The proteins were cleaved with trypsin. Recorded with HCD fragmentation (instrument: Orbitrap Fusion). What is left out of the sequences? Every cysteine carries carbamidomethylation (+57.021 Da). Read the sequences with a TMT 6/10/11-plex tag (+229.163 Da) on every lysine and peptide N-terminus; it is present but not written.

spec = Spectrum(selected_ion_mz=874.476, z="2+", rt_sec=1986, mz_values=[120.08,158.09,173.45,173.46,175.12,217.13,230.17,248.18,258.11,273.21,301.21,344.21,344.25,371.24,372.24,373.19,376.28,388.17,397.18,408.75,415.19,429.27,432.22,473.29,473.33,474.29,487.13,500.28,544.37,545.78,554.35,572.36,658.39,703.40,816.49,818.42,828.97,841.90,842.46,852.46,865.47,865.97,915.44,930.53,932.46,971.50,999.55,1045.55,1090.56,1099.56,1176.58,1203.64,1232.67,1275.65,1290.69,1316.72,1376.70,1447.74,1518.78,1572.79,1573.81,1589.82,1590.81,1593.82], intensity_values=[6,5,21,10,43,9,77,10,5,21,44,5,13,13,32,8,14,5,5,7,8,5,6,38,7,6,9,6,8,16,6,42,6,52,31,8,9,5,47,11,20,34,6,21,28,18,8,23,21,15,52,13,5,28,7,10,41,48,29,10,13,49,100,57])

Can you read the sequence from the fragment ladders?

The precursor, m/z 874.476 with charge state 2+, has neutral mass 1746.937 Da.

The y series is read from the C-terminus and starts from water plus a proton (19.018):
y1 175.12: +156.10 = R
y3 432.22: +257.10 = perhaps A + W, or C(+57.02) + P, or E + Q (order unknown)
y5 658.39: +226.17 = perhaps L/I + L/I
y6 818.42: +160.03 = C(+57.02)
y7 932.46: +114.04 = N
y8 1045.55: +113.09 = L/I
y9 1176.58: +131.03 = M
y10 1275.65: +99.07 = V
y11 1376.70: +101.05 = T
y12 1447.74: +71.04 = A
Last y ion to MH+: 300.20 = A with the terminal +229.16

b ions: N-terminus first, starting mass one proton (1.007):
b1 301.21: +300.20 = A with the terminal +229.16
b2 372.24: +71.03 = A
b3 473.29: +101.05 = T
b4 572.36: +99.07 = V
b5 703.40: +131.04 = M
b6 816.49: +113.09 = L/I
b7 930.53: +114.04 = N
b8 1090.56: +160.03 = C(+57.02)
b9 1203.64: +113.08 = L/I
b10 1316.72: +113.08 = L/I
b12 1573.81: +257.09 = perhaps C(+57.02) + P, or E + Q (order unknown)
End of the b ladder to MH+ - H2O: 156.12 = R

Together the steps give AATVMLNCLL<gap 257.09>R, with each open stretch written as its mass. Mass does not tell L from I, so L stands for either.

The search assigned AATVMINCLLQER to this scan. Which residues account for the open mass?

257.09: QE, 257.101 by calculation
Calculated mass 1746.932 Da; observed 1746.937 Da.

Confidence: very strong
Ions assigned: 175.12 is y1 | 432.22 is y3 | 658.39 is y5 | 818.42 is y6 | 932.46 is y7 | 1045.55 is y8 | 1176.58 is y9 | 1275.65 is y10 | 1376.70 is y11 | 1447.74 is y12 | 301.21 is b1 | 372.24 is b2 | 473.29 is b3 | 572.36 is b4 | 703.40 is b5 | 816.49 is b6 | 930.53 is b7 | 1090.56 is b8 | 1203.64 is b9 | 1316.72 is b10 | 1573.81 is b12 | 158.09 is y1-NH3 | 415.19 is y3-NH3 | 915.44 is y7-NH3 | 554.35 is b4-H2O | 273.21 is a1 | 344.25 is a2 | 544.37 is a4 | 865.47 is precursor-H2O²⁺ | 865.97 is precursor-NH3²⁺ | 258.11 is int(QE) | 388.17 is int(INC) | 230.17 is tag ion